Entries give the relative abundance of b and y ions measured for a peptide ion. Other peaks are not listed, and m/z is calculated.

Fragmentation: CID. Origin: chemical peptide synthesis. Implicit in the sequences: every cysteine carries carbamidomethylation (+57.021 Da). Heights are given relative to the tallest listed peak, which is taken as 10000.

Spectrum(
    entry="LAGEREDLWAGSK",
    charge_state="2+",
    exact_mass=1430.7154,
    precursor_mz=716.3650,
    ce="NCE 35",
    mz_array=np.array([234.1448,242.1499,291.1663,362.2034,386.1852,527.2936,531.2723,535.7669,548.2827,571.2855,595.7936,599.7962,624.3044,643.3122,656.3362,659.8229,661.3668,771.3632,776.3937,884.4472,905.4363,1061.5375,1070.5265,1141.5636,1198.5851,1247.6014,1285.6172]),
    intensity_array=np.array([952,1428,2856,4602,159,1428,1270,952,3174,952,317,635,2539,1746,1270,3333,9048,10000,476,4761,1111,476,6509,8252,3967,317,3174]),
    ion=["y2","b3","y3","y4","b7²⁺","b5","y9²⁺","b9²⁺","y5","b10²⁺","y10²⁺","b11²⁺","y11²⁺","b12²⁺","b6","y12²⁺","y6","b7","y7","b8","y8","y9","b9","b10","b11","y11","b12"]
)

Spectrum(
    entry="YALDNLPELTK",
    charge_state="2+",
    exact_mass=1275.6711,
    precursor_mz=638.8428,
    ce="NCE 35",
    mz_array=np.array([235.1077,248.1605,348.1918,361.2445,463.2187,490.2871,521.7926,557.3112,577.2617,587.3399,690.3457,700.4240,787.3985,814.4669,916.4411,929.4938,1029.5251,1042.5779,1113.6150,1130.5729]),
    intensity_array=np.array([1700,900,500,600,1200,400,2700,300,800,10000,2300,1899,300,2900,400,3899,1000,3799,600,500]),
    ion=["b2","y2","b3","y3","b4","y4","y9²⁺","y10²⁺","b5","y5","b6","y6","b7","y7","b8","y8","b9","y9","y10","b10"]
)

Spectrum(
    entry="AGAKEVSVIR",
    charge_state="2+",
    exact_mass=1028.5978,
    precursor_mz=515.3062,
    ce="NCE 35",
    mz_array=np.array([175.1190,200.1030,288.2030,328.1979,387.2714,415.7584,428.2504,451.2769,457.2405,474.3035,479.7876,556.3090,573.3719,643.3409,702.4145,742.4094,830.5094,855.4935,901.5466]),
    intensity_array=np.array([600,900,400,800,500,2900,100,1600,1899,3401,2000,1200,6201,300,10000,600,800,700,200]),
    ion=["y1","b3","y2","b4","y3","y7²⁺","b9²⁺","y8²⁺","b5","y4","y9²⁺","b6","y5","b7","y6","b8","y7","b9","y8"]
)

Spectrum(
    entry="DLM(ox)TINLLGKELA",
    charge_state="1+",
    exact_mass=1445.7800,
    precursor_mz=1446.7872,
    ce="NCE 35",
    mz_array=np.array([460.2766,477.2014,517.2980,590.2854,630.3821,704.3284,743.4662,817.4124,857.5091,930.4965,970.5931,987.5179,1071.6409,1115.6129,1218.6763,1244.6555,1331.7603,1357.7396]),
    intensity_array=np.array([100,200,700,400,1100,400,1100,3701,3000,3301,1200,1300,700,600,400,9702,2800,10000]),
    ion=["y4","b4","y5","b5","y6","b6","y7","b7","y8","b8","y9","b9","y10","b10","y11","b11","y12","b12"]
)

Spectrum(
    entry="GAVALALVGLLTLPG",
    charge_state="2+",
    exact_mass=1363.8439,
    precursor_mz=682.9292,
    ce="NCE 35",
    mz_array=np.array([286.1761,299.1714,387.2238,412.2554,483.2926,500.3079,596.3766,613.3920,670.4134,695.4450,752.4665,769.4818,865.5505,882.5659,953.6030,978.6346,1066.6870,1079.6823,1137.7241,1192.7664]),
    intensity_array=np.array([1642,597,746,1642,2835,3284,10000,3134,8506,7762,4778,5375,4479,3284,2985,5671,746,4778,448,10000]),
    ion=["y3","b4","y4","b5","b6","y5","b7","y6","y7","b8","b9","y8","b10","y9","y10","b11","y11","b12","y12","b13"]
)

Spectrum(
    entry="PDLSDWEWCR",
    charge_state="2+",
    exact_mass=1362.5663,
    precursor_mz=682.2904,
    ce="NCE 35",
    mz_array=np.array([213.0870,326.1711,335.1496,413.2031,521.2289,528.2300,576.2505,633.7640,650.2715,714.3093,836.3508,843.3519,951.3777,1029.4313,1038.4098,1151.4939,1189.4619,1266.5208]),
    intensity_array=np.array([1899,1899,1500,1000,5400,5200,500,100,5098,1000,10000,1899,5098,800,7598,4199,400,1700]),
    ion=["b2","b3","y2","b4","y3","b5","y8²⁺","y9²⁺","y4","b6","y5","b7","y6","b8","y7","y8","b9","y9"]
)

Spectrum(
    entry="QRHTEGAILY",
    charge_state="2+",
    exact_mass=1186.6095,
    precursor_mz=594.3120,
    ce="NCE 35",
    mz_array=np.array([182.0812,285.1670,295.1652,355.1725,390.6910,408.2493,422.2259,447.2330,479.2864,503.7751,523.2736,536.3079,652.3162,709.3376,780.3748,893.4588,903.4570,1006.5428]),
    intensity_array=np.array([300,300,1600,300,2900,200,100,8999,200,10000,200,100,400,100,1300,3000,300,400]),
    ion=["y1","b2","y2","b6²⁺","b7²⁺","y3","b3","b8²⁺","y4","b9²⁺","b4","y5","b5","b6","b7","b8","y8","b9"]
)

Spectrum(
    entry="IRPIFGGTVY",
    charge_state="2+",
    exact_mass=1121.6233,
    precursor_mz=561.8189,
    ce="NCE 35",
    mz_array=np.array([182.0812,270.1924,281.1496,421.7478,471.2820,480.3293,496.2402,627.3977,643.3086,684.4191,741.4406,842.4883,853.4454,941.5567]),
    intensity_array=np.array([1555,3110,1111,2444,10000,1555,444,1555,889,444,667,4443,5557,6221]),
    ion=["y1","b2","y2","b8²⁺","b9²⁺","b4","y5","b5","y6","b6","b7","b8","y8","b9"]
)